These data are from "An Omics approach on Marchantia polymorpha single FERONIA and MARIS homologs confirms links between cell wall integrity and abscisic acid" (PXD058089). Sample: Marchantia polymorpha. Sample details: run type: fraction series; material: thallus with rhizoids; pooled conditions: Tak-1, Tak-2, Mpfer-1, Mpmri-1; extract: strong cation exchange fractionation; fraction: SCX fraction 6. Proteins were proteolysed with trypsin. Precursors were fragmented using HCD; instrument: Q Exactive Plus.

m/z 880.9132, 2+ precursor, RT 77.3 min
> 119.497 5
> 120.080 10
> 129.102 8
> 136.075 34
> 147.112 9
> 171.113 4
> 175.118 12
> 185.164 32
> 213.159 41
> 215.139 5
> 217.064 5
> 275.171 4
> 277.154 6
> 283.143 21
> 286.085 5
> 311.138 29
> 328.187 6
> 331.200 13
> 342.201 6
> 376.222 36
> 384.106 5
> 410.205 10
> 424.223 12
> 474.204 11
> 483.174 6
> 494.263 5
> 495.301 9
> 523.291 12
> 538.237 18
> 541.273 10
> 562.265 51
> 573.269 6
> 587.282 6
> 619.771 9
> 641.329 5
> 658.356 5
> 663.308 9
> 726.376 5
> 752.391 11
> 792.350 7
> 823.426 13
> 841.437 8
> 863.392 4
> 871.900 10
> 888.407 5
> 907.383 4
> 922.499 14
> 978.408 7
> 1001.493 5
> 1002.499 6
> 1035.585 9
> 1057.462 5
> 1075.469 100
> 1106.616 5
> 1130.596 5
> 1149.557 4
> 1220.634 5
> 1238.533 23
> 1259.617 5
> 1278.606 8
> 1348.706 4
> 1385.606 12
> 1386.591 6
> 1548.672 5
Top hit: VLYFYPADETPGC(cam)TK
Assignment confidence: almost certain
Runners-up: none in contention
Modified residues: carbamidomethylation on C13 | Elemental formula: C81H117N17O25S | Matched intensity: 69% | Cleavages seen: 10 of 14 | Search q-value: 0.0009 | Source protein: thioredoxin-dependent peroxiredoxin (AXG93_4368s2330, A0A176VZF9) | Protein's organism: Marchantia polymorpha | Precursor neutral mass: 1759.812 Da | Specificity: one end was not made by the enzyme | Order not shown by the fragments: V1-L2, P11-T14
Fragment ions:
147.112: y1
562.265: y5
663.308: y6
792.350: y7
907.383: y8
978.408: y9
1075.469: y10
538.237: y10^2+
1238.533: y11
619.771: y11^2+
1385.606: y12
1548.672: y13
213.159: b2
376.222: b3
523.291: b4
129.102: y1-H2O
1057.462: y10-H2O
1278.606: b11-H2O
185.164: a2
871.900: precursor-H2O^2+
277.154: internal LY
283.143: internal YF-CO
311.138: internal YF
424.223: internal LYF
474.204: internal YFY
587.282: internal LYFY
120.080: F immonium
136.075: Y immonium